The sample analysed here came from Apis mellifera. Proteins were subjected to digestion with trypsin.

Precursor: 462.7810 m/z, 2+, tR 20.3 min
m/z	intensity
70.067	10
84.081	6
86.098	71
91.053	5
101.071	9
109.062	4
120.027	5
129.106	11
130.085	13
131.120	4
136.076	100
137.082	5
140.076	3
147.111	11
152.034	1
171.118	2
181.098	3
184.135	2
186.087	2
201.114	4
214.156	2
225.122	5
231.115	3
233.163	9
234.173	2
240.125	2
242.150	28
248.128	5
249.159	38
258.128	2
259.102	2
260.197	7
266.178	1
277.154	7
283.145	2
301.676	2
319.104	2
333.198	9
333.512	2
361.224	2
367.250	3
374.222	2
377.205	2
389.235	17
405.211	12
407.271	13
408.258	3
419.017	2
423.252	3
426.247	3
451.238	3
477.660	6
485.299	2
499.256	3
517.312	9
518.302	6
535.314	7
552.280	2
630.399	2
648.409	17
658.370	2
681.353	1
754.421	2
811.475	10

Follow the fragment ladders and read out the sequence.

Given a precursor m/z of 462.7810 and a charge of 2+, the neutral mass equals 923.547 Da.

In the y series, reading runs from the C-terminus and begins at water plus a proton (19.018):
y1 147.111: +128.093 = K
y2 260.197: +113.086 = L/I
y3 407.271: +147.074 = F
y4 535.314: +128.043 = Q
y5 648.409: +113.095 = L/I
y6 811.475: +163.066 = Y
From: last y ion; to: whole peptide (MH+); difference: 113.08 = L/I

In the b series, reading runs from the N-terminus and begins at a proton (1.007):
b2 277.154: +276.147 = a gap (could be L/I + Y, in either order)
b4 518.302: +241.148 = a gap (could be L/I + Q, in either order)
What is left from the last b ion to MH+ less water: 388.24 = an open gap

The matching peptide is LYLQFIK; 923.548 Da is its calculated mass. These steps cannot tell L from I.

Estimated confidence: 0.99
Ions assigned: {"84.08": "immonium K-NH3", "86.10": "immonium L/I", "101.07": "immonium Q", "130.09": "y1-NH3", "136.08": "immonium Y", "137.08": "immonium Y isotope", "147.11": "y1", "214.16": "int LQ-CO", "242.15": "int LQ", "249.16": "a2", "260.20": "y2", "277.15": "b2", "405.21": "int YLQ", "407.27": "y3", "517.31": "y4-H2O", "518.30": "b4", "535.31": "y4", "552.28": "int YLQF", "648.41": "y5", "811.48": "y6"}